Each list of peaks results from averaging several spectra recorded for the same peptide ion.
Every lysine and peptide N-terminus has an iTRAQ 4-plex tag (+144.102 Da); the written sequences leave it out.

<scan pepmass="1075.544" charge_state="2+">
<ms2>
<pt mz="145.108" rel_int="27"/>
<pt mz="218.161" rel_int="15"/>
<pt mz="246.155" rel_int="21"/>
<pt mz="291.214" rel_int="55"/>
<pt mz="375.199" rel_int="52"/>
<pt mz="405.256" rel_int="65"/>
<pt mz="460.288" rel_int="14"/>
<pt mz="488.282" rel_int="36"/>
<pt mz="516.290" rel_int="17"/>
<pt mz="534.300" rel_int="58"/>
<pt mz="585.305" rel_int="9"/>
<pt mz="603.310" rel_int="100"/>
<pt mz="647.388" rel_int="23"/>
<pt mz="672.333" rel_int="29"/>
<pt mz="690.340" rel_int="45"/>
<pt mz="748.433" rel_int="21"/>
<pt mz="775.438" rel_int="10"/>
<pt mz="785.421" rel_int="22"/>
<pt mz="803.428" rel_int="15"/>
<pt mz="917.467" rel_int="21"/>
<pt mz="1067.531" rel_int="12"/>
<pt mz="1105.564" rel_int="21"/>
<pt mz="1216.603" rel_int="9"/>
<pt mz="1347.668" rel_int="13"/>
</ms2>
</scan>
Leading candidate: TELDSLNQNENTIENK
Probability: 99%
Alternative assignments: nothing close
Modified residues: only the fixed ones
Formula: C83[13C]6H148N24[15N]2O35
Theoretical neutral mass: 2149.0742 Da
Share of listed intensity explained: 98%
Bonds covered: 13 of 15
Order not fixed by the main ion series: N9-N11
Marked peaks: 145.108 = intact tag | 218.161 = a1 | 246.155 = b1 | 291.214 = y1 | 375.199 = b2 | 405.256 = y2 | 460.288 = a3 | 488.282 = b3 | 516.290 = y3-H2O | 534.300 = y3 | 585.305 = b4-H2O | 603.310 = b4 | 647.388 = y4 | 672.333 = b5-H2O | 690.340 = b5 | 748.433 = y5 | 775.438 = a6 | 785.421 = b6-H2O | 803.428 = b6 | 917.467 = b7 | 1105.564 = y8 | 1216.603 = y9-NH3 | 1347.668 = y10

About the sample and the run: Sample: Plasmodium falciparum. Which fragmentation method? HCD.